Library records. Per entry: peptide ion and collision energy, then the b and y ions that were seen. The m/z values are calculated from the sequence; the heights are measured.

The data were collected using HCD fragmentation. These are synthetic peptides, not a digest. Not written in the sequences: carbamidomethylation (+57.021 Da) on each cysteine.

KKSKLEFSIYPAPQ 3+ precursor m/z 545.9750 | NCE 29
(129.102 0.02) (b_2(2+))
(147.076 0.14) (y_1)
(244.129 1.00) (y_2)
(257.197 0.01) (b_2)
(315.166 0.01) (y_3)
(344.229 0.01) (b_3)
(412.219 0.01) (y_4)
(431.263 0.01) (b_7(2+))
(472.324 0.01) (b_4)
(474.779 0.01) (b_8(2+))
(531.321 0.05) (b_9(2+))
(575.282 0.01) (y_5)
(585.408 0.01) (b_5)
(612.853 0.21) (b_10(2+))
(661.379 0.10) (b_11(2+))
(696.898 0.29) (b_12(2+))
(714.451 0.01) (b_6)
(745.424 0.01) (b_13(2+))
(861.519 0.01) (b_7)
(948.551 0.01) (b_8)
(1061.635 0.03) (b_9)
(1224.699 0.05) (b_10)

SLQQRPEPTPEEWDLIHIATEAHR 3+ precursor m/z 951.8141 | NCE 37
(175.119 0.37) (y_1)
(201.123 0.13) (b_2)
(312.178 0.04) (y_2)
(329.182 0.04) (b_3)
(383.215 0.23) (y_3)
(467.746 0.19) (y_8(2+))
(512.258 0.04) (y_4)
(684.342 1.00) (y_6)
(696.841 0.04) (b_12(2+))
(797.426 0.75) (y_7)
(839.437 0.30) (b_7)
(847.394 0.10) (b_14(2+))
(903.936 0.05) (b_15(2+))
(934.485 0.92) (y_8)
(936.490 0.10) (b_8)
(1029.008 0.05) (b_17(2+))
(1037.537 0.41) (b_9)
(1047.569 0.26) (y_9)
(1085.550 0.04) (b_18(2+))
(1160.653 0.12) (y_10)
(1263.633 0.16) (b_11)
(1275.680 0.11) (y_11)
(1392.675 0.21) (b_12)
(1461.760 0.04) (y_12)
(1693.782 0.22) (b_14)
(1806.866 0.04) (b_15)
(1919.950 0.07) (b_16)

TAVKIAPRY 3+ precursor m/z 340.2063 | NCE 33
(173.092 0.14) (b_2)
(182.081 0.03) (y_1)
(218.121 0.04) (y_3(2+))
(253.640 0.01) (y_4(2+))
(292.692 0.03) (b_6(2+))
(310.182 0.01) (y_5(2+))
(338.182 0.08) (y_2)
(341.218 0.02) (b_7(2+))
(374.229 0.10) (y_6(2+))
(400.255 0.01) (b_4)
(423.763 0.01) (y_7(2+))
(435.235 0.62) (y_3)
(459.282 0.01) (y_8(2+))
(506.272 0.77) (y_4)
(513.340 0.02) (b_5)
(584.377 0.07) (b_6)
(619.356 1.00) (y_5)
(747.451 0.28) (y_6)

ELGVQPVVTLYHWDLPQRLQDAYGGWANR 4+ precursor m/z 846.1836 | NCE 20
(175.119 0.01) (y_1)
(243.134 0.08) (b_2)
(300.155 0.06) (b_3)
(399.224 0.08) (b_4)
(527.282 0.07) (b_5)
(624.335 0.01) (b_6)
(660.321 0.01) (y_6)
(723.404 0.01) (b_7)
(728.356 0.01) (y_18(3+))
(816.406 0.03) (y_14(2+))
(820.405 0.03) (y_20(3+))
(823.385 0.01) (y_7)
(854.088 0.05) (y_21(3+))
(872.948 0.04) (y_15(2+))
(887.110 0.05) (y_22(3+))
(894.422 0.02) (y_8)
(920.133 0.03) (y_23(3+))
(923.520 0.01) (b_9)
(930.461 0.02) (y_16(2+))
(952.484 1.00) (y_24(3+))
(995.170 0.20) (y_25(3+))
(1023.501 0.03) (y_17(2+))
(1028.193 0.01) (y_26(3+))
(1047.200 0.18) (y_27(3+))
(1092.030 0.02) (y_18(2+))
(1173.562 0.02) (y_19(2+))
(1280.628 0.01) (y_21(2+))
(1428.222 0.01) (y_24(2+))

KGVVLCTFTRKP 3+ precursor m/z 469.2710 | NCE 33
(116.071 1.00) (y_1)
(186.124 0.09) (b_2)
(244.166 0.09) (y_2)
(285.192 0.12) (b_3)
(324.695 0.08) (y_5(2+))
(375.219 0.07) (y_6(2+))
(384.261 0.39) (b_4)
(400.267 0.17) (y_3)
(455.234 0.19) (y_7(2+))
(497.345 0.49) (b_5)
(501.314 0.57) (y_4)
(511.776 0.10) (y_8(2+))
(561.310 0.13) (y_9(2+))
(581.824 0.09) (b_10(2+))
(610.845 0.07) (y_10(2+))
(639.355 0.23) (y_11(2+))
(645.871 0.05) (b_11(2+))
(648.383 0.61) (y_5)
(657.375 0.12) (b_6)
(749.430 0.57) (y_6)
(758.423 0.08) (b_7)
(909.461 0.36) (y_7)
(1006.539 0.06) (b_9)
(1022.545 0.12) (y_8)

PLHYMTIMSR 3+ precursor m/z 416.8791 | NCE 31
(175.119 0.24) (y_1)
(211.144 0.01) (b_2)
(253.641 0.01) (y_4(2+))
(256.137 0.08) (b_4(2+))
(262.151 0.25) (y_2)
(321.657 0.01) (b_5(2+))
(348.203 0.43) (b_3)
(372.181 0.03) (b_6(2+))
(393.191 1.00) (y_3)
(506.276 0.42) (y_4)
(511.266 0.32) (b_4)
(519.747 0.03) (y_8(2+))
(607.323 0.52) (y_5)
(642.307 0.08) (b_5)
(738.364 0.08) (y_6)
(743.354 0.11) (b_6)
(901.427 0.07) (y_7)

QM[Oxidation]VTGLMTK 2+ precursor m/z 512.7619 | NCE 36
(147.113 0.91) (y_1)
(248.160 1.00) (y_2)
(276.101 0.16) (b_2)
(379.201 0.56) (y_3)
(492.285 0.05) (y_4)
(549.307 0.60) (y_5)
(646.323 0.05) (b_6)
(650.354 0.93) (y_6)
(749.423 0.51) (y_7)